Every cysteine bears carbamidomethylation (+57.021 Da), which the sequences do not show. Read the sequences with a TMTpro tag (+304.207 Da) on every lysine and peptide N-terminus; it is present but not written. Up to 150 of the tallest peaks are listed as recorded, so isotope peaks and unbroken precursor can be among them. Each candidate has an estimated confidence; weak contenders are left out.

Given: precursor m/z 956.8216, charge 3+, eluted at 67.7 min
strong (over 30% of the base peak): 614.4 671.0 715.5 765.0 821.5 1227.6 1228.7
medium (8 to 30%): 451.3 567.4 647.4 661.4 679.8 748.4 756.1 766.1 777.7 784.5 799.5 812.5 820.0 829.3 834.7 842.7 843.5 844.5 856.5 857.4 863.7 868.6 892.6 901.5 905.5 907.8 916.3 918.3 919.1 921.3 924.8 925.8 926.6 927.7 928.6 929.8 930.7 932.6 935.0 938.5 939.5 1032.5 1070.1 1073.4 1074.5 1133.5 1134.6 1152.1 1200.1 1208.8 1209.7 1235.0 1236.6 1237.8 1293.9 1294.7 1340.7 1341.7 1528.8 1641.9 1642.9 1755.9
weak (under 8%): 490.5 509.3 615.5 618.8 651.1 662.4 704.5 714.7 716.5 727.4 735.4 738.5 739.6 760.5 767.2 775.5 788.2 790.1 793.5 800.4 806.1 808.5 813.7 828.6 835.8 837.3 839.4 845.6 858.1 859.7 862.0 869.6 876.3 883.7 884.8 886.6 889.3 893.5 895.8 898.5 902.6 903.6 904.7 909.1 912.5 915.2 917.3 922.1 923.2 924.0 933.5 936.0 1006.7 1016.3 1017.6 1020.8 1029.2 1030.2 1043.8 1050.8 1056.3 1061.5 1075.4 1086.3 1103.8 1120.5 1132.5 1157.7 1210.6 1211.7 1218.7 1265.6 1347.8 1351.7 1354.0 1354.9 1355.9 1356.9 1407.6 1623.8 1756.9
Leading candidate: GAGPGAEGMTPAGAVLPGDPLTSQEQR (confidence 99%)
PTMs: only the fixed ones | Molecular formula: C115[13C]7H199N33[15N]2O42S | Monoisotopic mass: 2867.4408 Da | Error: +0.8 ppm | Backbone bonds with an ion: 12 of 26 | Source protein: PDZ domain-containing protein 2 (PDZD2, O15018) | Position in protein: 1325-1351 | Species: Homo sapiens
Peaks accounted for:
m/z 647.4: y5
m/z 748.4: y6
m/z 1073.4: y9
m/z 1227.6: y11
m/z 614.4: y11(2+)
m/z 1340.7: y12
m/z 784.5: y15(2+)
m/z 820.0: y16(2+)
m/z 868.6: y17(2+)
m/z 1218.7: y25(2+)
m/z 901.5: b8
m/z 1032.5: b9
m/z 1133.5: b10
m/z 679.8: b13(2+)
m/z 1528.8: b15
m/z 765.0: b15(2+)
m/z 1641.9: b16
m/z 821.5: b16(2+)
m/z 898.5: b18(2+)
m/z 843.5: y7-H2O
m/z 1623.8: b16-H2O
m/z 812.5: b16-H2O(2+)
m/z 671.0: b13-H2O(2+) or y12(2+)
m/z 715.5: b14(2+) or b6
m/z 756.1: y14(2+) or b15-H2O(2+)
m/z 902.6: b8 iso1
m/z 1074.5: y9 iso1
m/z 1134.6: b10 iso1
m/z 1228.7: y11 iso1
m/z 1341.7: y12 iso1
m/z 1642.9: b16 iso1

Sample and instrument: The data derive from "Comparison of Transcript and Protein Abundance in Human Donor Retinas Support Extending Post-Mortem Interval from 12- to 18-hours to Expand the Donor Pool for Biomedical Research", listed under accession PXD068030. Species: Homo sapiens. Conditions of this sample: material: retina (macular punch inferior to fovea); mixed in multiplex: post-mortem interval 12 h and 18 h, 7 donors; fraction: high pH fraction 21% acetonitrile. Proteins were proteolysed with trypsin. Acquired on Orbitrap Eclipse with CID. Fragment m/z values are accurate only to about 0.5.